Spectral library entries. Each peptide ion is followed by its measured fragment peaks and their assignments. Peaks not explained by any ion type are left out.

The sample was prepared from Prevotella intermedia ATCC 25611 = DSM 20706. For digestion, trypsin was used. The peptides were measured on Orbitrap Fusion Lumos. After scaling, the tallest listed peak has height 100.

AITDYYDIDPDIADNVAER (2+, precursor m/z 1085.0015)
136.075 : 12 [imm(Y)]
157.133 : 9 [a2]
175.118 : 8 [y1]
185.128 : 12 [b2]
201.086 : 3 [int AE]
217.082 : 4 [int TD]
229.118 : 3 [int DI]
279.097 : 7 [int DY]
286.176 : 3 [b3]
327.131 : 3 [int YY]
329.146 : 6 [int DNV]
375.199 : 5 [y3]
380.145 : 12 [int TDY]
383.193 : 5 [b4-H2O]
401.202 : 11 [b4]
442.160 : 7 [int DYY]
507.206 : 2 [int YDID]
536.271 : 5 [a5]
557.188 : 3 [int DYYD]
564.266 : 6 [b5]
588.309 : 22 [y5]
703.337 : 5 [y6]
727.332 : 3 [b6]
774.372 : 13 [y7]
887.457 : 18 [y8]
1002.483 : 5 [y9]
1081.522 : 3 [y10-H2O]
1082.517 : 4 [y10-NH3]
1099.535 : 100 [y10]
1214.562 : 35 [y11]
1327.648 : 11 [y12]
1442.674 : 16 [y13]
1605.736 : 16 [y14]
Reliability: confident

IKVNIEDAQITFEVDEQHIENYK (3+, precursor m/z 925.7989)
110.071 : 22 [imm(H)]
120.080 : 29 [imm(F)]
129.102 : 100 [y1-H2O]
136.075 : 33 [imm(Y)]
147.113 : 22 [y1]
200.139 : 8 [int NI-CO]
214.119 : 10 [int VN]
228.134 : 15 [int NI]
242.186 : 15 [b2]
310.177 : 9 [y2]
315.129 : 8 [int DAQ]
341.254 : 19 [b3]
553.262 : 17 [y4]
562.813 : 9 [b10^2]
666.346 : 13 [y5]
803.403 : 23 [y6]
826.381 : 9 [y13^2]
883.484 : 12 [b8]
1011.549 : 19 [b9]
1060.506 : 19 [y8]
1175.538 : 32 [y9]
1274.608 : 21 [y10]
1403.635 : 13 [y11]
1550.711 : 21 [y12]
1651.758 : 28 [y13]
Reliability: confident